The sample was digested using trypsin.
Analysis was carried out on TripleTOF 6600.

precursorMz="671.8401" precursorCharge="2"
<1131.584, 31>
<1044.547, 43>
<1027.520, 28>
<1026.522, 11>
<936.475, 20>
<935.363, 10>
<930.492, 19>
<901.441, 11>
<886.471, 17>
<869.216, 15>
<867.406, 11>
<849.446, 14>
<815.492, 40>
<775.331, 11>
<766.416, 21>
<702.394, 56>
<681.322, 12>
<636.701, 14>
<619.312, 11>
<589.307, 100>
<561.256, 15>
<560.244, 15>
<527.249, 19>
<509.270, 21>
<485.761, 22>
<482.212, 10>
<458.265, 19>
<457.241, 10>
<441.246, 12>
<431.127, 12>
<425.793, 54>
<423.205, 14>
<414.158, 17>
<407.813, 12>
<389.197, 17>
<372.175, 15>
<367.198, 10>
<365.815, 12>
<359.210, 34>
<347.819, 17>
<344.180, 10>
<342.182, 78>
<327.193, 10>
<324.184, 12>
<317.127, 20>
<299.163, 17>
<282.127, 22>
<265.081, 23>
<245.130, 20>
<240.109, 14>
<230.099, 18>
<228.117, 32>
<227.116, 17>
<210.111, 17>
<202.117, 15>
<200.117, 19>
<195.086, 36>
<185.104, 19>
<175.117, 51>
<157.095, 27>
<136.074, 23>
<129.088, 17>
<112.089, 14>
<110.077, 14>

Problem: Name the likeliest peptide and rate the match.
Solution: NPSNDLIMVPSR
Reliability: 0.99
Close rivals: nothing close

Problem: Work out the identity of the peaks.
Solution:
y1	175.117
y3	359.210
y4	458.265
y5	589.307
y6	702.394
y7	815.492
y8	930.492
y9	1044.547
y10	1131.584
y3-NH3	342.182
y4-NH3	441.246
y8-NH3++	457.241
y9-H2O	1026.522
y9-NH3	1027.520
b8-H2O	867.406
int(PSND)	414.158

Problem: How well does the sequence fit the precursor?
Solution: Using the theoretical m/z of 671.8428, one obtains an error of -4.0 ppm.